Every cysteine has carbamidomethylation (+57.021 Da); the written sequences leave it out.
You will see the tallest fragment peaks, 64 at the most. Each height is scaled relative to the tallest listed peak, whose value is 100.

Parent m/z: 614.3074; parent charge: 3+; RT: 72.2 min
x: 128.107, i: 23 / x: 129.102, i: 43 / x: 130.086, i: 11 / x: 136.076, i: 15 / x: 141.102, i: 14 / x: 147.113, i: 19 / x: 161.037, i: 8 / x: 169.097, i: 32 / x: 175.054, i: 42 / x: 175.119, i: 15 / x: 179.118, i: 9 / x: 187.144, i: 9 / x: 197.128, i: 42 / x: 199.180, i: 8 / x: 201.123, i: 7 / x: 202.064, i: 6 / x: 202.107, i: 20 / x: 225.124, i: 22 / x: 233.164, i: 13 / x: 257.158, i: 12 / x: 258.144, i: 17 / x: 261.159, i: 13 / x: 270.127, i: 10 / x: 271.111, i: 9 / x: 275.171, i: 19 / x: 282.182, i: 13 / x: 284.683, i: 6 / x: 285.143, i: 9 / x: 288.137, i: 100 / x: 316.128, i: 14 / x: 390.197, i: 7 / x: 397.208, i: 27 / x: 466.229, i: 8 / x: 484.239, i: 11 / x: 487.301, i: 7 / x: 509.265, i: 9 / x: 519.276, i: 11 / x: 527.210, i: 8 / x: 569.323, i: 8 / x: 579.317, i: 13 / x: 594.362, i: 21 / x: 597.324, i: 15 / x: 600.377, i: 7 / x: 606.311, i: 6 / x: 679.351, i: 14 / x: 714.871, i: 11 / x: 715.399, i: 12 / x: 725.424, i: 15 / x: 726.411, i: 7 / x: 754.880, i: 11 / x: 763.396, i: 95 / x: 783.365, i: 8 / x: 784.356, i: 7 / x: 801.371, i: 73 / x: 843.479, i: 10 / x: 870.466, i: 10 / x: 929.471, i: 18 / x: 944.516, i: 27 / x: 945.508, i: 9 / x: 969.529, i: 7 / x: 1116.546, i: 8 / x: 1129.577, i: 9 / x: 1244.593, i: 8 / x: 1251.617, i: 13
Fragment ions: 147.113 y1+, 275.171 y2+, 390.197 y3+, 801.371 y7+, 929.471 y8+, 1129.577 y10+, 1244.593 y11+, 679.351 y12++, 714.871 y13++, 763.396 y14++, 509.265 y14+++, 316.128 b2+, 129.102 y1-H2O+, 130.086 y1-NH3+, 257.158 y2-H2O+, 258.144 y2-NH3+, 783.365 y7-H2O+, 784.356 y7-NH3+, 754.880 y14-NH3++, 175.054 a1+, 288.137 a2+, 141.102 internal PA-CO, 169.097 internal PA, 201.123 internal SL, 282.182 internal IPA, 397.208 internal PALD, 484.239 internal PALDS, 527.210 internal PANED, 597.324 internal PALDSL
Possible peptides: {"(+42.01)-CIPALDSLKPANEDQK": 0.75}
Measured neutral mass: 1839.900 Da

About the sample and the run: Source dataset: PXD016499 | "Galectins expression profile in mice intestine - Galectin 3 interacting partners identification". The sample was obtained from Mus musculus. Experimental condition: strain: C57BL/6; material: jejunum enterocytes. Protease: trypsin. MS2 fragmentation method: HCD.